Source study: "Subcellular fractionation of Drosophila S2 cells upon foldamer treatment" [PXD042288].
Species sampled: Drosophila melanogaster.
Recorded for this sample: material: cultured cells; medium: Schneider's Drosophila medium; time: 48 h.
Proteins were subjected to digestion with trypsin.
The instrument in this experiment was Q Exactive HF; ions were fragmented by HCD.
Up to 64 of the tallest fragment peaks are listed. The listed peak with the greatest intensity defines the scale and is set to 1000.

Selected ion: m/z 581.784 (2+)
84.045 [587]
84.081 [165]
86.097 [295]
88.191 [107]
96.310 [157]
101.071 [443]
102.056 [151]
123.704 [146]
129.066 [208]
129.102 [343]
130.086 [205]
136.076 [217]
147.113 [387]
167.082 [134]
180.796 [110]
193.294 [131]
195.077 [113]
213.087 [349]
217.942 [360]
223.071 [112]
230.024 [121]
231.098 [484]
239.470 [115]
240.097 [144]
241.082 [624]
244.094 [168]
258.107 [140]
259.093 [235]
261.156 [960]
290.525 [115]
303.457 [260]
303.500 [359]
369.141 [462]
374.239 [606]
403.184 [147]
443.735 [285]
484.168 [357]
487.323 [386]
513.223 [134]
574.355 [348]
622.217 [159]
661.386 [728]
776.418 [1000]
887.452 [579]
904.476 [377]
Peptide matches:
* EEQDSSLLNK [confident, 99%]
Modified residues: none; Formula: C47H79N13O21; Calculated mass: 1161.5513 Da; Cleavages seen: 8 of 9; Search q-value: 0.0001; Measured neutral mass: 1161.553 Da; Stretches of unproven order: none
Interpreted peaks:
147.11 y1+
261.16 y2+
374.24 y3+
487.32 y4+
574.36 y5+
661.39 y6+
776.42 y7+
904.48 y8+
259.09 b2+
129.10 y1-H2O+
130.09 y1-NH3+
887.45 y8-NH3+
443.74 y8-H2O++
241.08 b2-H2O+
369.14 b3-H2O+
484.17 b4-H2O+
102.06 a1+
231.10 a2+
240.10 int(EQ-H2O)
244.09 int(QD)
258.11 int(EQ)
403.18 int(DSSL)
84.05 imm. E-H2O
84.08 imm. K-NH3
86.10 imm. L/I
101.07 imm. Q